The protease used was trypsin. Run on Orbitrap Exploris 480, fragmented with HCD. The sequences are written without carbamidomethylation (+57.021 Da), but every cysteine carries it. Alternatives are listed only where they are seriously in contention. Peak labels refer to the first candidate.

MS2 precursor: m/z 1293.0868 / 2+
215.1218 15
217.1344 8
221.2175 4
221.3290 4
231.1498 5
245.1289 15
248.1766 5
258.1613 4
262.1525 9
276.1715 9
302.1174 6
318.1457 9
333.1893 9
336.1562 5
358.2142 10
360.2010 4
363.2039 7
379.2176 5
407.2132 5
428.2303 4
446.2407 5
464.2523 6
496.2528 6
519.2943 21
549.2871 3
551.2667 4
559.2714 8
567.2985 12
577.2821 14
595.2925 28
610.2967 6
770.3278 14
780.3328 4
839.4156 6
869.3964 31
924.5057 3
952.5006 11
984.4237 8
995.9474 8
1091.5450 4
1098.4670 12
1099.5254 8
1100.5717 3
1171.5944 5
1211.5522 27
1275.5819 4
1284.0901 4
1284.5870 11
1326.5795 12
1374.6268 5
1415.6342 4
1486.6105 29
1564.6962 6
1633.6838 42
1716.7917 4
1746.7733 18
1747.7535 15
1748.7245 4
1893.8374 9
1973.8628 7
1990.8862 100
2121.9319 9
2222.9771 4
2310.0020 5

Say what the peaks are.
262.1525	y2
333.1893	y3
496.2528	y4
610.2967	y5
770.3278	y6
869.3964	y7
984.4237	y8
1098.4670	y9
1211.5522	y10
1326.5795	y11
1486.6105	y12
1633.6838	y13
1746.7733	y14
1893.8374	y15
1990.8862	y16
995.9474	y16++
2121.9319	y17
2222.9771	y18
2310.0020	y19
276.1715	b2
363.2039	b3
464.2523	b4
595.2925	b5
839.4156	b7
952.5006	b8
1374.6268	b11
1716.7917	b14
1973.8628	y16-NH3
258.1613	b2-H2O
446.2407	b4-H2O
577.2821	b5-H2O
248.1766	a2
567.2985	a5
924.5057	a8
1284.0901	prec-H2O++
1284.5870	prec-NH3++
217.1344	internal-PF-CO
245.1289	internal-PF
318.1457	internal-FST-H2O
336.1562	internal-FST
358.2142	internal-PFL

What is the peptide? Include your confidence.
KFSTMPFLFCDLNDVCNYASR
Reliability: 0.99
Next best: none

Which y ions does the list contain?
y2, y3, y4, y5, y6, y7, y8, y9, y10, y11, y12, y13, y14, y15, y16, y17, y18 and y19.